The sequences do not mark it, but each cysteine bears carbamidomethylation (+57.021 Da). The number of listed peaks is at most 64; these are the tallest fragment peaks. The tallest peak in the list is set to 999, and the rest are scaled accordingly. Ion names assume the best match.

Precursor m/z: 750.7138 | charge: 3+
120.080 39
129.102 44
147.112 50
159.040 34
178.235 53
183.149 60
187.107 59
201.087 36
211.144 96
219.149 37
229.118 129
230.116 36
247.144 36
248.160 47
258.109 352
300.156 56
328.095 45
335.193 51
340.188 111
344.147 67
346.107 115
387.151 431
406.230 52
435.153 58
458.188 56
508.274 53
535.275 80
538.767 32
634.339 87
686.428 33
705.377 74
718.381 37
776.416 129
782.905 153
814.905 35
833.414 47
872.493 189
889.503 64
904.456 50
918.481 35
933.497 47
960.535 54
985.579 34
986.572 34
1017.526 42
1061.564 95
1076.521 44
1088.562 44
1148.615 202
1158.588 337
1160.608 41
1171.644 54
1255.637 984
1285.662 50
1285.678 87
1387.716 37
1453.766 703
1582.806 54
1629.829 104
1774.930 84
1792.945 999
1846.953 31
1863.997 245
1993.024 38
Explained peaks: 147.11: y1; 248.16: y2; 335.19: y3; 406.23: y4; 535.28: y5; 634.34: y6; 705.38: y7; 776.42: y8; 889.50: y9; 960.54: y10; 1148.62: y12; 1285.68: y13; 1453.77: y15; 1582.81: y16; 1792.95: y18; 1864.00: y19; 1993.02: y20; 159.04: b1; 258.11: b2; 387.15: b3; 458.19: b4; 129.10: y1-H2O; 718.38: y15-H2O^2+; 782.91: y16-H2O^2+; 1774.93: y18-H2O; 1846.95: y19-NH3; 230.12: a2; 183.15: int(PL-CO); 201.09: int(EA); 211.14: int(PL); 229.12: int(VE); 300.16: int(VEA); 340.19: int(PLE); 508.27: int(PLEPA)
Candidate sequences:
* (carb)-DVEAPLEPAHSTAIAAVEASTK (strong, 90%)
Modified residues: carbamylation on the N-terminus
Formula: C96H156N26O36
Protein: Pyruvate kinase (LOC113500423, A0A7E5W8P4)
Order taken from the database: P5-L6, P8-A9, S11-T12

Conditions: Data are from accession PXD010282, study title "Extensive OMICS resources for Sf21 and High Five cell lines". The study covers Spodoptera frugiperda and Trichoplusia ni. Recorded for this sample: strain: High Five; material: cells; extract: tryptic peptides, high pH reversed-phase prefractionated; method: MaxQuant Andromeda peak list, HCD FTMS. Proteolysis was carried out with trypsin. Fragment peaks have been charge-reduced to 1+ wherever their charge could be determined.